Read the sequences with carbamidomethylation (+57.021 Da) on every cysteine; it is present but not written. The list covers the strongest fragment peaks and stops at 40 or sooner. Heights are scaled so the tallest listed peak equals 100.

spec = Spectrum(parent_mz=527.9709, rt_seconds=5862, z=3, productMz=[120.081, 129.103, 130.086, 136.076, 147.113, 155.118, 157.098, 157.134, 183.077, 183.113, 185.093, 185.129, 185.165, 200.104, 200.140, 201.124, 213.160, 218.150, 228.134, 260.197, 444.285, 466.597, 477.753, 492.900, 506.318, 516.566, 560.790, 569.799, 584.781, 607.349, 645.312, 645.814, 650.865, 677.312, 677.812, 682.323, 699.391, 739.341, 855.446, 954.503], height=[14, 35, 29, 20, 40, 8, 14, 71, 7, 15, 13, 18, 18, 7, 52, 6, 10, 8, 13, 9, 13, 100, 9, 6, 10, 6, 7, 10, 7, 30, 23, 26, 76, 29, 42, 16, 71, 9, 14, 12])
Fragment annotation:
147.113: y1 +K
260.197: y2 +L
444.285: y4 +PS
506.318: y9(2+)
607.349: y11(2+) +SD
650.865: y12(2+) +S
699.391: y13(2+) +P
466.597: y13(3+)
185.129: b2 +AI
129.103: y1-18
130.086: y1-17
157.134: a2
Best candidate: AIPSSDQIRVAPSLK
Estimated confidence: secure
Also possible: none in contention
Modified residues: none
Formula: C69H120N20O22
Precursor error: +1.4 ppm
Backbone bonds with an ion: 7 of 14
Order taken from the database: A1-I2, S5-D6, Q7-A11, P12-S13

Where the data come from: Sampled organism(s): Homo sapiens. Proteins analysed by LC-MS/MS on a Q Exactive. Conditions of this sample: method: Q Exactive, LC-MS/MS. Tandem mass spectra were obtained by HCD.